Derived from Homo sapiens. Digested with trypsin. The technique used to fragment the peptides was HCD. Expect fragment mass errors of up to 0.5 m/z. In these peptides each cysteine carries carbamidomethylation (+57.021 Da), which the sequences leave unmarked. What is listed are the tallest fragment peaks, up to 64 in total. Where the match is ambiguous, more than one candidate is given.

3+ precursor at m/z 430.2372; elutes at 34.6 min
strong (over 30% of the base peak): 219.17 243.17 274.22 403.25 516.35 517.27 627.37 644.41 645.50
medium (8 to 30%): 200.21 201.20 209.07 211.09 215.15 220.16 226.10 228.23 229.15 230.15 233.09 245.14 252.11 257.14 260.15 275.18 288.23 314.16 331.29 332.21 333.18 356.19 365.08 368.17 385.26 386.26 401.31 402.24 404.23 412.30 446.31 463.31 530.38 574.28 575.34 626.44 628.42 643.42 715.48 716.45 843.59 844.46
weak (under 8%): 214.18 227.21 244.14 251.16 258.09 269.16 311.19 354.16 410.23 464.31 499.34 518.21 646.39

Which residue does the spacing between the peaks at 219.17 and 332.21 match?
They sit 113.04 apart, and that matches leucine or isoleucine (L/I) (residue mass 113.08).

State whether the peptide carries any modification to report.
No.

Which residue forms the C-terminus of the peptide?
R (arginine).

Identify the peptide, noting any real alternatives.
AFLNQAQIEVR - high, 99%

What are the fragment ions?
{"274.22": "y2", "403.25": "y3", "516.35": "y4", "644.41": "y5", "715.48": "y6", "843.59": "y7", "219.17": "b2", "332.21": "b3", "446.31": "b4", "574.28": "b5", "385.26": "y3-H2O", "627.37": "b6-H2O or y5-NH3", "404.23": "y3 isotope"}

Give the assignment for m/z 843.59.
m/z 843.59 is assigned as y7, that is, the last 7 residues (QAQIEVR), charge 1+.

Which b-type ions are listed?
b2, b3, b4 and b5.

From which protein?
Dual specificity tyrosine-phosphorylation-regulated kinase 1A (DYRK1A, Q13627), residues 195 to 205.

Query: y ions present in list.
y2, y3, y4, y5, y6 and y7.